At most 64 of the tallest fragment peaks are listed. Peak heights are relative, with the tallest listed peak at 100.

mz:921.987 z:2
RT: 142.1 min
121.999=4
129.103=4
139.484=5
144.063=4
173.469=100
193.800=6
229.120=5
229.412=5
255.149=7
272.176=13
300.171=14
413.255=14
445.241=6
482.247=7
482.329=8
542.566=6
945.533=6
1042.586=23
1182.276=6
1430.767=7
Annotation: y9 (945.533); y10 +P (1042.586); b2 +WL (300.171); b3 +L (413.255); y1-H2O (129.103); a2 (272.176)
Hits:
1. WLLLC(cm)NPGLADTIVEK [0.90]
Modifications: carboxymethylation on C5
Molecular formula: C84H135N19O25S
Calculated mass: 1841.9597 Da
Matched intensity: 29%
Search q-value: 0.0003
From protein: Glycogen phosphorylase, brain form (PYGB, P11216)
Location: 492-507
Species: Homo sapiens
Order not fixed by the main ion series: W1-L2, L4-N6, G8-K16

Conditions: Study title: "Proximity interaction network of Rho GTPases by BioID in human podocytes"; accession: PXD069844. Biological source: Homo sapiens. Doxycycline-induced BirA-Rho GTPase, 50 uM biotin 16 h, RIPA lysis, streptavidin pulldown, gel stacking band, trypsin digestion, nanoLC 3 h gradient, Orbitrap Fusion HCD, Mascot search. Experimental condition: material: immortalized podocytes, streptavidin pulldown. Enzyme used for proteolysis: trypsin. The experiment used Orbitrap Fusion as its mass spectrometer.